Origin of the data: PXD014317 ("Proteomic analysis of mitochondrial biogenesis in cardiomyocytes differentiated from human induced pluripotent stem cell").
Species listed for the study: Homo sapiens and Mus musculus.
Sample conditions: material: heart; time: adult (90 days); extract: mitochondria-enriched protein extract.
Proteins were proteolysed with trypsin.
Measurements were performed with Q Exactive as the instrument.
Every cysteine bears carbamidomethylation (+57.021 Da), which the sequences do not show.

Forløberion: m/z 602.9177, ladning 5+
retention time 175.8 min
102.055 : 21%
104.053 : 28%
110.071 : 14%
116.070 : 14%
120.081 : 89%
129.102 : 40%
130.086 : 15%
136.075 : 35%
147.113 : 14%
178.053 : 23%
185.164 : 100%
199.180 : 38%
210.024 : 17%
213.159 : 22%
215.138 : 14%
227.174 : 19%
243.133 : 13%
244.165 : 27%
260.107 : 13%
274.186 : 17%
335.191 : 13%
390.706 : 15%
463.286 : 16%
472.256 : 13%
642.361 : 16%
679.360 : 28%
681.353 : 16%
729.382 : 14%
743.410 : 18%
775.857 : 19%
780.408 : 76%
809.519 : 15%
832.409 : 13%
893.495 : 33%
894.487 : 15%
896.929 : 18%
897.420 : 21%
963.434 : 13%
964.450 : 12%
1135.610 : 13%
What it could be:
1. VIGMHYFSPVDKM[Oxidation]QLLEIITTDKTSK, 0.50
2. VIGM[Oxidation]HYFSPVDKMQLLEIITTDKTSK, 0.40
From protein: Trifunctional enzyme subunit alpha, mitochondrial (Hadha, Q8BMS1); Residues: 494-519; Species: Mus musculus; Measured neutral mass: 3009.552 Da
Fragment ions under the best match: 147.113 is y1, 335.191 is y3, 463.286 is y4, 679.360 is y6, 780.408 is y7, 390.706 is y7++, 893.495 is y8, 1135.610 is y10, 213.159 is b2, 129.102 is y1-H2O, 130.086 is y1-NH3, 185.164 is a2, 199.180 is internal LL-CO, 215.138 is internal IT, 227.174 is internal LL, 243.133 is internal LE, 102.055 is E immonium, 104.053 is M immonium, 110.071 is H immonium, 120.081 is F immonium, 136.075 is Y immonium